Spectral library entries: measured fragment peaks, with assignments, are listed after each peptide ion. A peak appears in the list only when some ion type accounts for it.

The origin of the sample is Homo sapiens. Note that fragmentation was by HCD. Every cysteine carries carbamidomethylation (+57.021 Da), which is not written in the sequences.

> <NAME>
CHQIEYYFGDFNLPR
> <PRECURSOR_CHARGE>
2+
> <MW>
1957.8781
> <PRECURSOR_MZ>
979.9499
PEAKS
136.076 / 0.06 imm. Y
175.119 / 0.10 y1
255.144 / 0.04 y2-NH3
270.102 / 0.06 a2
272.172 / 0.20 y2
298.097 / 1.00 b2
409.127 / 0.14 b3-NH3
426.155 / 0.65 b3
539.238 / 0.19 b4
646.367 / 0.35 y5
668.275 / 0.16 b5
818.419 / 0.24 y7
831.345 / 0.14 b6
899.926 / 0.04 y14++
900.434 / 0.07 y14++ M+1
965.485 / 0.29 y8
970.936 / 0.04 p-H2O++
971.443 / 0.11 p-NH3++
994.415 / 0.07 b7
1128.550 / 0.33 y9
1291.606 / 0.44 y10
1402.652 / 0.04 y11-H2O
1420.655 / 0.52 y11
1533.741 / 0.44 y12
1643.780 / 0.10 y13-H2O
1644.771 / 0.12 y13-NH3
1661.802 / 0.34 y13
Estimated probability: 99%

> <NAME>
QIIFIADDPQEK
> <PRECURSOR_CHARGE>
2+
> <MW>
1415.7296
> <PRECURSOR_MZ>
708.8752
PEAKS
120.081 / 0.23 imm. F
214.155 / 0.53 a2
224.139 / 0.09 b2-H2O
226.120 / 0.07 PQ internal
233.166 / 0.08 IF-CO internal
242.151 / 0.40 b2
261.160 / 0.08 IF internal
338.208 / 0.19 b3-NH3
355.234 / 0.19 b3
484.294 / 0.16 b4-H2O
485.279 / 0.16 b4-NH3
501.267 / 1.00 y4
616.294 / 0.25 y5
699.868 / 0.31 p-H2O++
731.319 / 0.09 y6
802.361 / 0.58 y7
898.467 / 0.17 b8-H2O
915.441 / 0.38 y8
1062.514 / 0.57 y9
1175.601 / 0.52 y10
Estimated probability: 99%

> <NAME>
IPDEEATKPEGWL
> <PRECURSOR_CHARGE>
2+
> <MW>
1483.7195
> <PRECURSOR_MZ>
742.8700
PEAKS
183.149 / 0.16 a2
185.092 / 0.11 PD-CO internal
211.143 / 0.14 b2
213.087 / 0.28 PD internal
244.107 / 0.15 GW internal
342.129 / 0.28 PDE internal
470.203 / 0.15 PEGW internal
471.169 / 0.24 PDEE internal
542.208 / 0.19 PDEEA internal
584.252 / 0.15 b5
601.297 / 0.47 y5
643.253 / 0.10 PDEEAT internal
655.296 / 0.11 b6
677.317 / 0.26 b12++
686.323 / 1.00 y12++
729.392 / 0.19 y6
830.439 / 0.27 y7
884.433 / 0.10 b8
901.476 / 0.36 y8
1030.518 / 0.23 y9
1159.563 / 0.21 y10
1274.589 / 0.38 y11
1371.648 / 0.17 y12
Estimated probability: 90%

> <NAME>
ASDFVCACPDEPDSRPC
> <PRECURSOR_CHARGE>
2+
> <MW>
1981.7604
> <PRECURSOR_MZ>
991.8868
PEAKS
120.080 / 0.07 imm. F
247.144 / 0.05 FV internal
256.092 / 0.07 b3-H2O
274.102 / 0.27 b3
276.100 / 0.17 y2
392.105 / 0.17 CAC internal
393.172 / 0.19 a4
421.170 / 0.07 b4
519.234 / 0.45 y4
680.260 / 0.07 b6
731.311 / 0.59 y6
751.299 / 0.08 b7
860.347 / 0.25 y7
1054.420 / 0.06 y9-H2O
1072.439 / 1.00 y9
1232.461 / 0.39 y10
1303.490 / 0.20 y11
1463.523 / 0.44 y12
Estimated probability: 99%

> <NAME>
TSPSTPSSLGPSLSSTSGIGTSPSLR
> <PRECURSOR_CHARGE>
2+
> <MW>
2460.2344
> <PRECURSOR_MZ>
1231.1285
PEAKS
175.119 / 0.21 y1
268.129 / 0.47 b3-H2O
286.140 / 0.14 b3
456.211 / 0.23 b5-H2O
472.290 / 0.28 y4
559.321 / 0.22 y5
717.387 / 0.42 y7
840.412 / 0.17 b9-H2O
858.422 / 0.12 b9
887.498 / 0.17 y9
974.531 / 0.13 y10
985.513 / 0.15 y21-H2O++
994.520 / 0.65 y21++
1036.041 / 0.16 y22-H2O++
1045.047 / 0.13 y22++
1137.086 / 0.63 y24++
1162.606 / 0.20 y12
1249.637 / 0.40 y13
1546.808 / 0.56 y16
1603.830 / 1.00 y17
1716.922 / 0.16 y18
1988.027 / 0.37 y21
Estimated probability: 99%

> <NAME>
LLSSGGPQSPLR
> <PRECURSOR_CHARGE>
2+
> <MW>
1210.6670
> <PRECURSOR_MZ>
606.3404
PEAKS
86.097 / 1.00 imm. L/I
101.071 / 0.06 imm. Q
173.128 / 0.06 LS-CO internal
175.119 / 0.10 y1
199.180 / 0.78 a2
201.123 / 0.07 LS internal
227.175 / 0.34 b2
314.207 / 0.07 b3
349.203 / 0.10 y6++
385.256 / 0.12 y3
449.744 / 0.05 y9++
472.291 / 0.14 y4
597.824 / 0.07 p-NH3++
697.399 / 0.17 y6
754.419 / 0.20 y7
811.442 / 0.29 y8
898.474 / 0.28 y9
967.492 / 0.05 y10-H2O
968.494 / 0.05 y10-H2O M+1
985.504 / 0.94 y10
1098.590 / 0.05 y11
Estimated probability: 99%